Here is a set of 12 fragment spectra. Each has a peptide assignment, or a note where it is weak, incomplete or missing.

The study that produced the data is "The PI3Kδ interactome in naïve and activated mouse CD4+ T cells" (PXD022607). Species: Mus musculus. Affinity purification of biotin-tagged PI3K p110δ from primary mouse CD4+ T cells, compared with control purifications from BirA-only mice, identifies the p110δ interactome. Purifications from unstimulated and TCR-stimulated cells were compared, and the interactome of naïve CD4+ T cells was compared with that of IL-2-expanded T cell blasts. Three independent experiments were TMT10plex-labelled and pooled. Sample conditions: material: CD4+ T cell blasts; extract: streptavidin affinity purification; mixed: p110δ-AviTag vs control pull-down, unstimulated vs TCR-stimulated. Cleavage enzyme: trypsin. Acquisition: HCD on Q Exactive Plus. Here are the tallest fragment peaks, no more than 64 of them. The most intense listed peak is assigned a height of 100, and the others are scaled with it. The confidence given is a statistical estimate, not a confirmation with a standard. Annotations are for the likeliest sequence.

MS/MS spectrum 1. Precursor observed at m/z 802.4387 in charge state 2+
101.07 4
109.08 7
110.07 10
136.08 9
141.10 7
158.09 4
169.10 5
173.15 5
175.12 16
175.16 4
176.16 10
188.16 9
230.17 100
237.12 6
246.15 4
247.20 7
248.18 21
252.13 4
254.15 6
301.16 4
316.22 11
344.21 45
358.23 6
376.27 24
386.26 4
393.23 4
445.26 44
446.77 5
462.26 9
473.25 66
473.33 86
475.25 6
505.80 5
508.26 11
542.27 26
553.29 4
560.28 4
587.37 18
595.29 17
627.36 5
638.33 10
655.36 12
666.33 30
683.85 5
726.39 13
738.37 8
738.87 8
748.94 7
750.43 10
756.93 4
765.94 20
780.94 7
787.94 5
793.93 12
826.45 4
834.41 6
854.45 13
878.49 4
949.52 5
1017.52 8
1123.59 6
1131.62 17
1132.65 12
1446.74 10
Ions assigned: 376.27 [y1]; 473.33 [y2]; 587.37 [y3]; 750.43 [y4]; 878.49 [y5]; 949.52 [y6]; 1131.62 [y8]; 344.21 [b1]; 473.25 [b2]; 542.27 [b3]; 655.36 [b4]; 726.39 [b5]; 854.45 [b6]; 1017.52 [b7]; 638.33 [b4-NH3]; 316.22 [a1]; 445.26 [a2]; 627.36 [a4]; 826.45 [a6]; 793.93 [p-NH3^2]; 254.15 [internal S[Dehydrated]LA]; 101.07 [immonium Q]; 136.08 [immonium Y]; 230.17 [tag ion]
Leading candidate: [TMT6plex]-NES[Dehydrated]LAQYNPK[TMT6plex]
Probability: 85%
Alternatives: -
Formula: C66[13C]8H116N16[15N]2O21 | Precursor error: -8.9 ppm | Share of listed intensity explained: 63% | Source protein: Phosphatidylinositol 3-kinase regulatory subunit alpha (Pik3r1, P26450) | Position in protein: 410-419

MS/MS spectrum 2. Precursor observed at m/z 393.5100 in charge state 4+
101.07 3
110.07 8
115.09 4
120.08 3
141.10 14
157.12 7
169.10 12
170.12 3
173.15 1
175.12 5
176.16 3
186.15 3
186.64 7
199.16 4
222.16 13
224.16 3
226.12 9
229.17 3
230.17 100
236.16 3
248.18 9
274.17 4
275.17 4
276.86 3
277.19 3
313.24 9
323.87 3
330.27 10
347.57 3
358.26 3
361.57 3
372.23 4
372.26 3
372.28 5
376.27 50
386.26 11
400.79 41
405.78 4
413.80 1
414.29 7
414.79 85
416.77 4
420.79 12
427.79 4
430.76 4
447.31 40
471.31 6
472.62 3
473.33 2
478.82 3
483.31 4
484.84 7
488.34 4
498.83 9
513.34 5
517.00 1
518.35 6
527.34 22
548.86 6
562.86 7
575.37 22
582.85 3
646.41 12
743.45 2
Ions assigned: 376.27 [y1]; 447.31 [y2]; 224.16 [y2^2]; 518.35 [y3]; 575.37 [y4]; 646.41 [y5]; 743.45 [y6]; 372.23 [y6^2]; 471.31 [b2]; 236.16 [b2^2]; 414.79 [b3^2]; 276.86 [b3^3]; 498.83 [b5^2]; 527.34 [b6^2]; 562.86 [b7^2]; 358.26 [y1-H2O]; 405.78 [b3-H2O^2]; 141.10 [internal PA-CO]; 169.10 [internal PA]; 226.12 [internal PAG]; 230.17 [tag ion]
Leading candidate: [TMT6plex]-AK[Acetyl]K[TMT6plex]PAGAAK[TMT6plex]
Probability: 90%
Alternatives: -
Formula: C63[13C]12H130N15[15N]3O17 | Precursor error: -4.2 ppm | Share of listed intensity explained: 63%

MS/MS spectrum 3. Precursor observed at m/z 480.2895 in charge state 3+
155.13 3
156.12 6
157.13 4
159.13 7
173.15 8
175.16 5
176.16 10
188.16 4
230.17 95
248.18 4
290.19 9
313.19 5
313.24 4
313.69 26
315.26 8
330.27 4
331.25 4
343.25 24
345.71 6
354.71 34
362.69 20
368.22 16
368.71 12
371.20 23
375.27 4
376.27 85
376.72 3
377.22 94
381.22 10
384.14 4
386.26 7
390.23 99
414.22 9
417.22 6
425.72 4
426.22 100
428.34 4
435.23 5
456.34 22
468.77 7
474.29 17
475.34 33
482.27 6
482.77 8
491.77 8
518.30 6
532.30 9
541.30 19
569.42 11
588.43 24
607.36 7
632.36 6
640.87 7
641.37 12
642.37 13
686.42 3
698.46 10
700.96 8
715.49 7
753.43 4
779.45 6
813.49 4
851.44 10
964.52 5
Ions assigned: 376.27 [y1]; 475.34 [y2]; 588.43 [y3]; 371.20 [y4^2]; 343.25 [b1]; 456.34 [b2]; 569.42 [b3]; 698.46 [b4]; 851.44 [b5]; 964.52 [b6]; 362.69 [y4-NH3^2]; 315.26 [a1]; 428.34 [a2]; 474.29 [p-H2O^3]; 230.17 [tag ion]
Leading candidate: [TMT6plex]-LLLEDLVK[TMT6plex] and a calcium ion in place of two protons (+37.947 Da), position not fixed by the fragments
Probability: 90%
Alternatives: -
Source protein: Acetyl-CoA carboxylase 1 (Acaca, Q5SWU9) | Position in protein: 2221-2228

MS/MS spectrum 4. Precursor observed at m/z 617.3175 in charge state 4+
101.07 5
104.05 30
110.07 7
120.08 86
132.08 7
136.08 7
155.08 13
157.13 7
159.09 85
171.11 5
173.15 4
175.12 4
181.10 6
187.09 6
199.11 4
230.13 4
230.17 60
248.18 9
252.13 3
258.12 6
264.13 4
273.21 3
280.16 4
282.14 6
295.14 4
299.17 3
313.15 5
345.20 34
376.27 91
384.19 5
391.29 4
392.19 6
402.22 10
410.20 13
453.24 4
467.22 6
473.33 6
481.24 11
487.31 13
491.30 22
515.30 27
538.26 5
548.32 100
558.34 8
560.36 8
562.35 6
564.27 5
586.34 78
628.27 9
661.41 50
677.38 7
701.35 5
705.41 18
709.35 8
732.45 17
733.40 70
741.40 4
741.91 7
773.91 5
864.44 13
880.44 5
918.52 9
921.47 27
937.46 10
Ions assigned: 376.27 [y1]; 491.30 [y2]; 548.32 [y3]; 661.41 [y4]; 732.45 [y5]; 918.52 [y6]; 345.20 [b1]; 402.22 [b2]; 515.30 [b3]; 586.34 [b4]; 733.40 [b5]; 864.44 [b6]; 921.47 [b7]; 487.31 [a3]; 558.34 [a4]; 705.41 [a5]; 155.08 [internal GP]; 171.11 [internal GI]; 230.13 [internal WA-CO]; 252.13 [internal GPP]; 258.12 [internal WA]; 264.13 [internal PPS-H2O]; 282.14 [internal PPS]; 295.14 [internal PSQ-H2O]; 313.15 [internal PSQ]; 384.19 [internal PSQA]; 410.20 [internal PPSQ]; 481.24 [internal PPSQA]; 628.27 [internal PPSQAM[Oxidation]]; 101.07 [immonium Q]; 104.05 [immonium M]; 120.08 [immonium F]; 159.09 [immonium W]; 230.17 [tag ion]
Leading candidate: [TMT6plex]-N[Deamidated]GIAFMGPPSQAM[Oxidation]WALGDK[TMT6plex]
Probability: 85%
Alternatives: [TMT6plex]-N[Deamidated]GIAFM[Oxidation]GPPSQAMWALGDK[TMT6plex] (10%)
Formula: C105[13C]8H174N24[15N]2O31S2 | Precursor error: -3.2 ppm | Share of listed intensity explained: 84% | Source protein: Acetyl-CoA carboxylase 1 (Acaca, Q5SWU9) | Position in protein: 224-242

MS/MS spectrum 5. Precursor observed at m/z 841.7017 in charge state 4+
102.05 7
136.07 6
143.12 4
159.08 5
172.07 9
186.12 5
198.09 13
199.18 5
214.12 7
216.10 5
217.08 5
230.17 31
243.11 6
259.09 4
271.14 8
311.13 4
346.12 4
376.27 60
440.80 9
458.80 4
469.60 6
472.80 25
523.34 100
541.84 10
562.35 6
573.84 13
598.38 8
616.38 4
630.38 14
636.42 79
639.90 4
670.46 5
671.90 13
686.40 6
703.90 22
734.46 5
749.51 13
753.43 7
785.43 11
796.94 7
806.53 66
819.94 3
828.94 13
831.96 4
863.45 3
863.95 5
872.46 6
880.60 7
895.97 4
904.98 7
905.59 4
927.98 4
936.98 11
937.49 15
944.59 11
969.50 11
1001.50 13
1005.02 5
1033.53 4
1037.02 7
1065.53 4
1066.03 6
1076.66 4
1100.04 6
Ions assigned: 376.27 [y1]; 523.34 [y2]; 636.42 [y3]; 749.51 [y4]; 806.53 [y5]; 905.59 [y6]; 1076.66 [y8]; 734.46 [b2]; 944.59 [b4]; 472.80 [b4^2]; 703.90 [b7^2]; 785.43 [b8^2]; 828.94 [b9^2]; 872.46 [b10^2]; 936.98 [b11^2]; 1001.50 [b12^2]; 1037.02 [b13^2]; 1065.53 [b14^2]; 670.46 [b2-CH4SO]; 880.60 [b4-CH4SO]; 819.94 [b9-H2O^2]; 863.45 [b10-H2O^2]; 927.98 [b11-H2O^2]; 1100.04 [b15-H2O^2]; 159.08 [internal SA]; 172.07 [internal GN]; 186.12 [internal NV-CO]; 198.09 [internal AGS-H2O]; 214.12 [internal NV]; 216.10 [internal AGS]; 217.08 [internal SE]; 243.11 [internal AGN]; 259.09 [internal EE]; 271.14 [internal GNV]; 346.12 [internal SEE]; 102.05 [immonium E]; 136.07 [immonium Y]; 230.17 [tag ion]; 863.95 [b10-H2O^2 isotope]; 937.49 [b11^2 isotope]; 1066.03 [b14^2 isotope]
Leading candidate: [TMT6plex]-M[Oxidation]K[TMT6plex]PLWIM[Dioxidation]YSSEEAGSAGNVGIIFK[TMT6plex]
Probability: 50%
Alternatives: [TMT6plex]-M[Oxidation]K[TMT6plex]PLW[Dioxidation]IMYSSEEAGSAGNVGIIFK[TMT6plex] (35%)

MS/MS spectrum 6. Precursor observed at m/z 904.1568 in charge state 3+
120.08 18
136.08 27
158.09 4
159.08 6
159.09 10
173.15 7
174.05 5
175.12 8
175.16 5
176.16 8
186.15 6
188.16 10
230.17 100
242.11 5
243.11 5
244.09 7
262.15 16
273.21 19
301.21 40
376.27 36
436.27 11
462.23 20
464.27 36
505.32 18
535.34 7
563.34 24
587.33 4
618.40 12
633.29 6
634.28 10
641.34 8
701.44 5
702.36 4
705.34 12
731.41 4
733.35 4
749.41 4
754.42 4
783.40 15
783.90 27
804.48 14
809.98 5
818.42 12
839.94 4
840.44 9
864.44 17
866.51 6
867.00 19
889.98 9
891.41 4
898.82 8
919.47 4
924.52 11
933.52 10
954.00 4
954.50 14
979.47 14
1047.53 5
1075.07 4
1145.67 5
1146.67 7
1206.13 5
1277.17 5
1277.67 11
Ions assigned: 376.27 [y1]; 505.32 [y2]; 618.40 [y3]; 804.48 [y4]; 933.52 [y5]; 1145.67 [y7]; 301.21 [b1]; 464.27 [b2]; 563.34 [b3]; 749.41 [b4]; 864.44 [b5]; 979.47 [b6]; 783.40 [b9^2]; 839.94 [b10^2]; 954.00 [b12^2]; 273.21 [a1]; 436.27 [a2]; 535.34 [a3]; 587.33 [internal N[Deamidated]NK[TMT6plex]]; 702.36 [internal DN[Deamidated]NK[TMT6plex]]; 136.08 [immonium Y]; 159.09 [immonium W]; 230.17 [tag ion]; 783.90 [b9^2 isotope]; 1146.67 [y7 isotope]
Leading candidate: [TMT6plex]-AYVWDN[Deamidated]NK[TMT6plex]DLVEWLEK[TMT6plex]
Probability: 98%
Alternatives: -
Formula: C118[13C]12H195N24[15N]3O35 | Precursor error: -5.0 ppm | Share of listed intensity explained: 60% | Source protein: Acetyl-CoA carboxylase 1 (Acaca, Q5SWU9) | Position in protein: 2260-2275

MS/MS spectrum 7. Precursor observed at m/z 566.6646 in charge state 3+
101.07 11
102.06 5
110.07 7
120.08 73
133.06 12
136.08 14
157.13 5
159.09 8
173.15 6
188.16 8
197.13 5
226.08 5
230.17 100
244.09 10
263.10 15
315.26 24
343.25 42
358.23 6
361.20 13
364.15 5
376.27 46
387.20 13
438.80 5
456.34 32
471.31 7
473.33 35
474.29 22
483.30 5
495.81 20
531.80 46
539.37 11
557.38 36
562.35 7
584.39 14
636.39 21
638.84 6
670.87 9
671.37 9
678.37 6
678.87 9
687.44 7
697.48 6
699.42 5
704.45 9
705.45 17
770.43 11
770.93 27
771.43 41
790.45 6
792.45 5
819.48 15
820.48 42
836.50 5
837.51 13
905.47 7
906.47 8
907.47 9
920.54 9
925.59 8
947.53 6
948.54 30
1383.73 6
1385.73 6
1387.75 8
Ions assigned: none made
Leading candidate: no confident match

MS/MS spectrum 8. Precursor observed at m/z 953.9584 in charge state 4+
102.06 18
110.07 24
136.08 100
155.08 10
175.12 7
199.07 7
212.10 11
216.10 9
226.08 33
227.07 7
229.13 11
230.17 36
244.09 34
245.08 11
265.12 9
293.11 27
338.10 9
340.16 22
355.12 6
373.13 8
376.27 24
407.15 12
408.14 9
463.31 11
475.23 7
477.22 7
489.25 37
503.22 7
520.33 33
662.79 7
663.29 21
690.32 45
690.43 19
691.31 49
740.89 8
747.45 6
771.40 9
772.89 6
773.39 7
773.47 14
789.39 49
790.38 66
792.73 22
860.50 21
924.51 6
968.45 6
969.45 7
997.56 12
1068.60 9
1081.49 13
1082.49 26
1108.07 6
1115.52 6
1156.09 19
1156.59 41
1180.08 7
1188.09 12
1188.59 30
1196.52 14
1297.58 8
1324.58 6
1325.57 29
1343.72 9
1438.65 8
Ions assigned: 376.27 [y1]; 463.31 [y2]; 520.33 [y3]; 690.43 [y5]; 924.51 [y7]; 772.89 [y12^2]; 1188.09 [y20^2]; 489.25 [b3]; 691.31 [b5]; 790.38 [b6]; 1082.49 [b8]; 1196.52 [b9]; 1325.57 [b10]; 1438.65 [b11]; 773.47 [y6-CH4SO]; 860.50 [y7-CH4SO]; 997.56 [y8-CH4SO]; 1068.60 [y9-CH4SO]; 1343.72 [y11-CH4SO]; 740.89 [y12-CH4SO^2]; 1156.09 [y20-CH4SO^2]; 1297.58 [a10]; 212.10 [internal PGG]; 340.16 [internal PGGQ]; 355.12 [internal ENE-H2O]; 373.13 [internal ENE]; 407.15 [internal YEN]; 503.22 [internal PGGQY]; 102.06 [immonium E]; 110.07 [immonium H]; 136.08 [immonium Y]; 230.17 [tag ion]; 773.39 [y12^2 isotope]; 1156.59 [y20-CH4SO^2 isotope]; 1188.59 [y20^2 isotope]
Leading candidate: [TMT6plex]-SGN[Deamidated]SDVYENEIPGGQYTNLHFQAHSM[Oxidation]GLGSK[TMT6plex]
Probability: 85%
Alternatives: -
Formula: C159[13C]8H252N42[15N]2O56S | Precursor error: -2.8 ppm | Share of listed intensity explained: 65%

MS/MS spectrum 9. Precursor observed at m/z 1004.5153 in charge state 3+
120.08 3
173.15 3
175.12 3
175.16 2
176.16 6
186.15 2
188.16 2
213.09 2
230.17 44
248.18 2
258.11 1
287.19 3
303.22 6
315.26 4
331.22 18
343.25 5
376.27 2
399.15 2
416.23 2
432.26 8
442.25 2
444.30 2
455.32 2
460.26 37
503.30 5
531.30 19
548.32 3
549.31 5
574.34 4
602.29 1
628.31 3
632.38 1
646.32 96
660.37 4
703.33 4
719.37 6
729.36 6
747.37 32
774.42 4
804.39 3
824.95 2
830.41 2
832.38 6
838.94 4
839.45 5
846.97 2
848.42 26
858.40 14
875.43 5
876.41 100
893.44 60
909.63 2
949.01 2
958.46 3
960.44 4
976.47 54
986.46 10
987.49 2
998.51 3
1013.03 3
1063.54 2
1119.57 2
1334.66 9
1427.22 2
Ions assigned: 175.12 [y1]; 549.31 [y4]; 1334.66 [y12]; 1013.03 [y16^2]; 343.25 [b1]; 444.30 [b2]; 660.37 [b4]; 774.42 [b5]; 838.94 [b11^2]; 315.26 [a1]; 632.38 [a4]; 998.51 [p-NH3^3]; 120.08 [immonium F]; 230.17 [tag ion]; 839.45 [b11^2 isotope]
Leading candidate: [TMT6plex]-ITSENPDEGFK[TMT6plex]PSSGTVQELNFR isolated at M+1
Probability: 70%
Alternatives: -

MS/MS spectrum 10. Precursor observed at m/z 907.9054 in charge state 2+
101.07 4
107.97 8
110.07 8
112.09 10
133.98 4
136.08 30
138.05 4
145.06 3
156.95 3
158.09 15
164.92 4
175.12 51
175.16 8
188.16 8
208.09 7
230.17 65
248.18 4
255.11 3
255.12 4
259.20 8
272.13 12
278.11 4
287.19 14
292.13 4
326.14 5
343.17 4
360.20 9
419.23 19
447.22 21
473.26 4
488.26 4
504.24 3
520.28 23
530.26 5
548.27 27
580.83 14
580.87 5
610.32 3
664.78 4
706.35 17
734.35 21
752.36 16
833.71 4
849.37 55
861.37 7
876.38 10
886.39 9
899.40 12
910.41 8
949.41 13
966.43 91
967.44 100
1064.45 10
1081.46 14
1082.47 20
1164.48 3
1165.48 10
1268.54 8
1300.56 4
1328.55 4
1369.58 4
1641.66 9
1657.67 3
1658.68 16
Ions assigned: 175.12 [y1]; 360.20 [y3]; 488.26 [y4]; 966.43 [y9]; 1081.46 [y10]; 287.19 [b1]; 447.22 [b2]; 548.27 [b3]; 734.35 [b4]; 849.37 [b5]; 1164.48 [b9]; 158.09 [y1-NH3]; 272.13 [y2-NH3]; 343.17 [y3-NH3]; 949.41 [y9-NH3]; 530.26 [b3-H2O]; 259.20 [a1]; 419.23 [a2]; 520.28 [a3]; 706.35 [a4]; 899.40 [p-NH3^2]; 145.06 [internal GS]; 278.11 [internal NY]; 292.13 [internal YQ]; 101.07 [immonium Q]; 112.09 [immonium R-NH3]; 136.08 [immonium Y]; 230.17 [tag ion]; 967.44 [y9 isotope]
Leading candidate: [TMT6plex]-GC[Carbamidomethyl]TWN[Deamidated]GGSNYQANR
Probability: 99%
Alternatives: -
Formula: C72[13C]4H112N23[15N]O26S | Precursor error: -2.3 ppm | Share of listed intensity explained: 73% | Source protein: Serine/threonine-protein kinase RIO1 (Riok1, Q922Q2) | Position in protein: 81-94

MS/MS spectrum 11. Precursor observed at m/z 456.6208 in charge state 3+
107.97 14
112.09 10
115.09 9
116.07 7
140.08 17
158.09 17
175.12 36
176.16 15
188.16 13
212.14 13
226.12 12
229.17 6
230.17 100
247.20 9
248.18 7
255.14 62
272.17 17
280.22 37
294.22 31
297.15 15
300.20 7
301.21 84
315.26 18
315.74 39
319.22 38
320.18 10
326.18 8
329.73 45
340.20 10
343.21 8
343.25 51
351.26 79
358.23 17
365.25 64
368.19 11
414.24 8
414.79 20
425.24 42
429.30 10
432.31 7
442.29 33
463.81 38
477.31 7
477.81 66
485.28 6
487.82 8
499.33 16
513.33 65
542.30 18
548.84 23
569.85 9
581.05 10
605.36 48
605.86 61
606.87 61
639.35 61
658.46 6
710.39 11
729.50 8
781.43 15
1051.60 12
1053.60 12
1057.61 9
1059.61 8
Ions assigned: 175.12 [y1]; 272.17 [y2]; 343.21 [y3]; 710.39 [y7]; 781.43 [y8]; 294.22 [b1^2]; 658.46 [b2]; 329.73 [b2^2]; 414.79 [b4^2]; 513.33 [b6^2]; 548.84 [b7^2]; 158.09 [y1-NH3]; 255.14 [y2-NH3]; 326.18 [y3-NH3]; 297.15 [internal QAP]; 368.19 [internal VAS[Dehydrated]Q]; 112.09 [immonium R-NH3]; 230.17 [tag ion]
Leading candidate: [TMT6plex]-K[TMT6plex]AVAS[Dehydrated]QAPR
Probability: 55%
Alternatives: [TMT6plex]-K[TMT6plex]AAVS[Dehydrated]QAPR (35%)

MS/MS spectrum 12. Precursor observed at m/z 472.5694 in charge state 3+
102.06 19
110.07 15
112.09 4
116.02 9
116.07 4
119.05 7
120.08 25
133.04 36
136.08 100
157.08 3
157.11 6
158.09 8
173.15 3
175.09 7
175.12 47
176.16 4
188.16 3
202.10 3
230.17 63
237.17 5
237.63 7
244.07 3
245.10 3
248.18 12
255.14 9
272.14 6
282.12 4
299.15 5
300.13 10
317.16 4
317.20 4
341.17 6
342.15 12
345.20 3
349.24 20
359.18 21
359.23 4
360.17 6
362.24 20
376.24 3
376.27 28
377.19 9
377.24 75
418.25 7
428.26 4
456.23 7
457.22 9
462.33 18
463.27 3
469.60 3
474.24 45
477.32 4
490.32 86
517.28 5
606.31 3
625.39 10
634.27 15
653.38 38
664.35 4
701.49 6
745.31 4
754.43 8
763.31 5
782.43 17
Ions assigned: 175.12 [y1]; 377.19 [y2]; 474.24 [y3]; 237.63 [y3^2]; 634.27 [y4]; 763.31 [y5]; 377.24 [b1]; 490.32 [b2]; 653.38 [b3]; 782.43 [b4]; 157.11 [y1-H2O]; 158.09 [y1-NH3]; 359.18 [y2-H2O]; 360.17 [y2-NH3]; 456.23 [y3-H2O]; 457.22 [y3-NH3]; 745.31 [y5-H2O]; 349.24 [a1]; 462.33 [a2]; 625.39 [a3]; 754.43 [a4]; 272.14 [internal PW[Oxidation]-CO]; 300.13 [internal PW[Oxidation]]; 102.06 [immonium E]; 112.09 [immonium R-NH3]; 120.08 [immonium F]; 133.04 [immonium C(cam)]; 136.08 [immonium Y]; 230.17 [tag ion]
Leading candidate: [TMT6plex]-FLYEC[Carbamidomethyl]PW[Oxidation]R
Probability: 75%
Alternatives: -